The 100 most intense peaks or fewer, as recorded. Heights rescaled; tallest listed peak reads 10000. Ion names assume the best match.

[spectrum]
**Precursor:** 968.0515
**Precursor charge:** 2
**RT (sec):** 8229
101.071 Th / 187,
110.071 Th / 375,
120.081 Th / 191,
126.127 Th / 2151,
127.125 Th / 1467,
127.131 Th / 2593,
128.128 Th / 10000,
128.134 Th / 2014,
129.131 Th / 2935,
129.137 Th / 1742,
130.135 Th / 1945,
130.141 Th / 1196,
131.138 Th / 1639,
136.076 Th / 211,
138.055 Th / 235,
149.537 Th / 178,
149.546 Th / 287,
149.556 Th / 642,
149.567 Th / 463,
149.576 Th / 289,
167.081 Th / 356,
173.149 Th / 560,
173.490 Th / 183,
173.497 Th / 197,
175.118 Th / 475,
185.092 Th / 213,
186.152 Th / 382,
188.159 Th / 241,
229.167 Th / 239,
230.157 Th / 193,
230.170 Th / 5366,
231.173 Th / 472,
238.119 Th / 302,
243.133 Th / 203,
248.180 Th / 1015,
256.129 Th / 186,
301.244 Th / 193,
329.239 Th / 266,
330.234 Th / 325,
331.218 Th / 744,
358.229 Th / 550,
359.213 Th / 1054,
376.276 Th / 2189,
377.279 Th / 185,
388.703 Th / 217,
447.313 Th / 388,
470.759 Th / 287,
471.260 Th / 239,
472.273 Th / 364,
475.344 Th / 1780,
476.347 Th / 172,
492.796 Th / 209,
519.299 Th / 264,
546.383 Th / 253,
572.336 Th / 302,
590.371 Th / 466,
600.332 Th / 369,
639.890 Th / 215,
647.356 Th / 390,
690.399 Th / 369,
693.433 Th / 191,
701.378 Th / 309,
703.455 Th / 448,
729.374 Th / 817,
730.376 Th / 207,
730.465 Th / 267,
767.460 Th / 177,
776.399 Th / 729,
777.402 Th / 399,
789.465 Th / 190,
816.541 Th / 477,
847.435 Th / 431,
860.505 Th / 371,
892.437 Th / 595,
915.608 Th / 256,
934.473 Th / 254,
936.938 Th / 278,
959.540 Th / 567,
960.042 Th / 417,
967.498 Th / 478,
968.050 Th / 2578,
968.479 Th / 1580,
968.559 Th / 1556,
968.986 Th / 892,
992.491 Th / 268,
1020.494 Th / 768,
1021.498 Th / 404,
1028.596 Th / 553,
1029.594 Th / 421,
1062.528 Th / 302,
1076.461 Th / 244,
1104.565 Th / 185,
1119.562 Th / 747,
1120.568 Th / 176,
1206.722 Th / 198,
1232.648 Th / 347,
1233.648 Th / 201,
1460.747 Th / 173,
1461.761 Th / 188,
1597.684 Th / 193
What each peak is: y1 +K(tmt) 376.276, y2 +V 475.344, y3 +D 590.371, y4 +L 703.455, y5 +L 816.541, y6 +V 915.608, y8 +YQ 1206.722, b1 +(tmt)-Q 358.229, b2 +N 472.273, b3 +Q 600.332, b4 +E 729.374, b5 +Y 892.437, b6 +Q 1020.494, b7 +V 1119.562, b8 +L 1232.648, b10 +LD 1460.747, a1 330.234, a3 572.336, a4 701.378, precursor-NH3(2+) 959.540, precursor(2+) 968.050, immonium Q 101.071, immonium Y 136.076, cleaved tag 230.170, reporter 126.127, reporter 127.125, reporter 127.131, reporter 128.128, reporter 128.134, reporter 129.131, reporter 129.137, reporter 130.135, reporter 130.141, reporter 131.138, cleaved tag M+1 231.173, y1 M+1 377.279, y2 M+1 476.347, b4 M+1 730.376, precursor-NH3(2+) M+1 960.042, precursor(2+) M+1 968.559, b6 M+1 1021.498, b7 M+1 1120.568, b8 M+1 1233.648, b10 M+1 1461.761
Peptide call: (tmt)-QNQEYQVLLDVK(tmt) [0.99]
Molecular formula: C81[13C]8H145N19[15N]2O26 | Theoretical neutral mass: 1934.0879 Da | Intensity explained: 71% | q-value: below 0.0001 | Observed mass: 1934.088 Da

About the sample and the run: Sample source (organism): Sus scrofa domesticus. Sample details: strain: Large White; material: myocardial tissue. Digestion of the proteins employed trypsin. Instrument: Orbitrap Fusion, HCD.